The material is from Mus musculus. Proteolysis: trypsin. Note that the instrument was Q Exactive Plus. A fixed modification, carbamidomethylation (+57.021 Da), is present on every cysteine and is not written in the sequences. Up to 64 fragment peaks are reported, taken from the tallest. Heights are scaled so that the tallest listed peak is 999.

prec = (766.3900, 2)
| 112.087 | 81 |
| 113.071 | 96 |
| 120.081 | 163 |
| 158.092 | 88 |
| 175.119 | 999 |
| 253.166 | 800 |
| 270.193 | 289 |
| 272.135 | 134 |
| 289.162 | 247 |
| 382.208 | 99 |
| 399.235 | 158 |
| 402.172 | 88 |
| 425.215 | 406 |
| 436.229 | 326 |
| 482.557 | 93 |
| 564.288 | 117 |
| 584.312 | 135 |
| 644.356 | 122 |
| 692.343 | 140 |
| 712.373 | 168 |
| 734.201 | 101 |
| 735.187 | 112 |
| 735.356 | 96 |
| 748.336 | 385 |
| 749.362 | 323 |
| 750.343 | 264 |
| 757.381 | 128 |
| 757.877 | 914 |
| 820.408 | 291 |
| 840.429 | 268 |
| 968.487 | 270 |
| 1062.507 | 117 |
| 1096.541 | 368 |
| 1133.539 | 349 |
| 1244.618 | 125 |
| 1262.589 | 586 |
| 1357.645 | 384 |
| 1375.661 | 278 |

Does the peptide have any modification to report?
No, none.

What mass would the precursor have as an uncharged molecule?
With 1.00728 as the proton mass, (m/z − 1.00728) × 2 = 1530.765 Da.

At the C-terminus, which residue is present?
Arginine, written R.

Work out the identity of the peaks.
175.119,y1 +R
289.162,y2 +N
436.229,y3 +F
564.288,y4 +Q
692.343,y5 +Q
820.408,y6 +Q
1062.507,y8 +NQ
1133.539,y9 +A
1262.589,y10 +E
270.193,b2 +LR
399.235,b3 +E
584.312,b5 +AN
712.373,b6 +Q
840.429,b7 +Q
968.487,b8 +Q
1096.541,b9 +Q
1357.645,b11 +FN
158.092,y1-NH3
272.135,y2-NH3
253.166,b2-NH3
382.208,b3-NH3
757.381,precursor-H2O²⁺
757.877,precursor-NH3²⁺
112.087,imm. R-NH3
120.081,imm. F

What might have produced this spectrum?
LREANQQQQFNR [99%]

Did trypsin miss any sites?
1 skipped, after R2.

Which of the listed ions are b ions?
b2, b3, b5, b6, b7, b8, b9 and b11.